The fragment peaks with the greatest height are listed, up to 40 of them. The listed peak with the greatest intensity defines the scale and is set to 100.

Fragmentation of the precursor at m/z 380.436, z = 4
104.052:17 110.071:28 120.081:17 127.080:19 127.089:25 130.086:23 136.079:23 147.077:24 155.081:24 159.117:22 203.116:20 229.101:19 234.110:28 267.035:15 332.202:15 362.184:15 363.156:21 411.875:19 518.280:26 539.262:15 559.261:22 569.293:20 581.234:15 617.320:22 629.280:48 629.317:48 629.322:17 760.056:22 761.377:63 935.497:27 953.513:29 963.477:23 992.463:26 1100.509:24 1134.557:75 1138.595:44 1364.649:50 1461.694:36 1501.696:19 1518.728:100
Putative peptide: GPMVGNHVSH(+57.02)ANNK
ID confidence: less likely, 20%
Other contenders: GPMVGNH(+57.02)VSHANNK (less likely, 15%); another sequence or form (more likely than not, 65%)
What each peak is (first sequence): 104.05: imm M; 110.07: imm H; 127.09: a2; 130.09: y1-NH3; 155.08: b2; 411.88: y11^3; 539.26: y9^2; 559.26: y10-NH3^2; 963.48: y8; 1364.65: y12; 1461.69: y13; 1518.73: prec

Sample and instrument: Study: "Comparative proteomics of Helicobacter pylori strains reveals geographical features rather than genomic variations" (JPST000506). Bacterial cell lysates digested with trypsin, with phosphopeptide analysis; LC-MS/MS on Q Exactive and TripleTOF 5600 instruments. Recorded for this sample: organism: Helicobacter pylori. Peptides were produced with trypsin as the protease.